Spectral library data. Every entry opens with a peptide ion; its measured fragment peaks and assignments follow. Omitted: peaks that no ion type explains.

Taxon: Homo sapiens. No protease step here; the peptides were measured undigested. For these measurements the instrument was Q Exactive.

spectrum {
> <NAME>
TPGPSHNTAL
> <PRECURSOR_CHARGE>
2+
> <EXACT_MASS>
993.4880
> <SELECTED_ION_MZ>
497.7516
          mz  INTENSITY %          Ion
     132.102           33         y(1)
     171.113           27         a(2)
     199.107           26         b(2)
     203.139           12         y(2)
     590.265           16 internal PGPSHN
     663.320           17         a(7)
     673.306           37      b(7)-18
     691.316           93         b(7)
     739.377           13         y(7)
     764.371           22         a(8)
     774.353           87      b(8)-18
     778.377           10      y(8)-18
     792.362          100         b(8)
     796.396           47         y(8)
     845.384           37      b(9)-18
     863.405           41         b(9)
     893.445           91         y(9)
}
Reliability: 98%